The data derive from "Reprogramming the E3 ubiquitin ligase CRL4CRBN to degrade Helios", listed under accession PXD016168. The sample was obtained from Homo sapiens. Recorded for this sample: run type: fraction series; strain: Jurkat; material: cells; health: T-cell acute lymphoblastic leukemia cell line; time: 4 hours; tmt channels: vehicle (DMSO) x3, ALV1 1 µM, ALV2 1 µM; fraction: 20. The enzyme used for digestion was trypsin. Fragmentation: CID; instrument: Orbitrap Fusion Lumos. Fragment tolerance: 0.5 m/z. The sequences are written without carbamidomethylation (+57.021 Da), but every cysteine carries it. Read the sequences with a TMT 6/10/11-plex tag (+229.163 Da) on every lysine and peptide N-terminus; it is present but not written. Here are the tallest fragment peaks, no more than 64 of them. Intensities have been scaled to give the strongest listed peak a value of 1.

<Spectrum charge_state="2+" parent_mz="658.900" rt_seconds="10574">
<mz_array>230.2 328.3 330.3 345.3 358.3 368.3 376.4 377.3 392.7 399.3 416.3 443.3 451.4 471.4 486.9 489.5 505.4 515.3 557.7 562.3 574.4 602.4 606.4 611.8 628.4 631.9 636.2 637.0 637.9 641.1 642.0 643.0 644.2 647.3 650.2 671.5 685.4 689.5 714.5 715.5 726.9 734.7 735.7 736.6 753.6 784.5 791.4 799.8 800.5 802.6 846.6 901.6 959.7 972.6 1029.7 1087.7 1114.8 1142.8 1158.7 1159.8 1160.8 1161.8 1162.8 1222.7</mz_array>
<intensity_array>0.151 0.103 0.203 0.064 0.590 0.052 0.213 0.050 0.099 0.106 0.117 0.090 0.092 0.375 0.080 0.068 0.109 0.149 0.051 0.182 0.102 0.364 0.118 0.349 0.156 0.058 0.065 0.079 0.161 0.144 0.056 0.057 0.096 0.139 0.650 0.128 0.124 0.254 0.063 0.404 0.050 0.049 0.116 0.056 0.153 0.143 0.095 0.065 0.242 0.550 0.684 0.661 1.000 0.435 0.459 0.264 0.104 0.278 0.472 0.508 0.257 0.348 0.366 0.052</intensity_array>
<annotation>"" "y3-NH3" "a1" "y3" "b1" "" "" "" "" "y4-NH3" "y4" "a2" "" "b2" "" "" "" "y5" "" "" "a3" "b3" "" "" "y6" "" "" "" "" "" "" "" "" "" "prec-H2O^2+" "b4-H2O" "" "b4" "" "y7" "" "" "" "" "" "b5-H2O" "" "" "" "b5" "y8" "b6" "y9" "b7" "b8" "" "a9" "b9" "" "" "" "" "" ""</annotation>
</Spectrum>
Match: QLMSLVAGLR
Match confidence: near certain
Theoretical neutral mass: 1315.7849 Da
Intensity explained: 59%
Bond coverage: 9 of 9
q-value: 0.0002
Taxon: Homo sapiens
Order not fixed by the main ion series: none